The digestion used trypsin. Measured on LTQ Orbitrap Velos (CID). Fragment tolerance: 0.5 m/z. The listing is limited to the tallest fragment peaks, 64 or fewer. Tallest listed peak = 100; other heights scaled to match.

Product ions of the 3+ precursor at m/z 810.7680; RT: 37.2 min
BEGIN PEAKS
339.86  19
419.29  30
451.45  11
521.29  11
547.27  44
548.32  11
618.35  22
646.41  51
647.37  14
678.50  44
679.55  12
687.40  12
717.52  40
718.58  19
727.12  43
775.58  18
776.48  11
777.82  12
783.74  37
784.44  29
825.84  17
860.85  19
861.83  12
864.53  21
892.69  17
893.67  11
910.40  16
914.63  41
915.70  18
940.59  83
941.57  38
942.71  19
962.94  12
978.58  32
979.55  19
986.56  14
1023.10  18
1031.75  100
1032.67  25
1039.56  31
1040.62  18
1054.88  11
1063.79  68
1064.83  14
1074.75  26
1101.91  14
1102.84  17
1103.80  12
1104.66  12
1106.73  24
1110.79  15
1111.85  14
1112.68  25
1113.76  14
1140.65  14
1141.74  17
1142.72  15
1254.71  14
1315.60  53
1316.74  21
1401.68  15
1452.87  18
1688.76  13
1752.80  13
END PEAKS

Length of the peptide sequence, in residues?
The peptide has 16 residues.

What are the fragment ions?
m/z 678.50: y(3) +AK[+304.2054]R
m/z 339.86: y(3)^2
m/z 940.59: y(5) +FD
m/z 1039.56: y(6) +V
m/z 1140.65: y(7) +T
m/z 1254.71: y(8) +N
m/z 1452.87: y(10) +PT
m/z 727.12: y(10)^2
m/z 783.74: y(11)^2 +N
m/z 419.29: b(1) +[+304.2054]-N
m/z 547.27: b(2) +Q
m/z 646.41: b(3) +V
m/z 717.52: b(4) +A
m/z 864.53: b(5) +M[+15.9949]
m/z 978.58: b(6) +N
m/z 1752.80: b(13)
m/z 687.40: b(10)-H2O^2
m/z 618.35: a(3)
m/z 548.32: b(2) M+1
m/z 647.37: b(3) M+1
m/z 679.55: y(3) M+1
m/z 718.58: b(4) M+1
m/z 941.57: y(5) M+1
m/z 979.55: b(6) M+1
m/z 1040.62: y(6) M+1

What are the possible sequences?
#1 [+304.2054]-NQVAM[+15.9949]NPTNTVFDAK[+304.2054]R [0.99]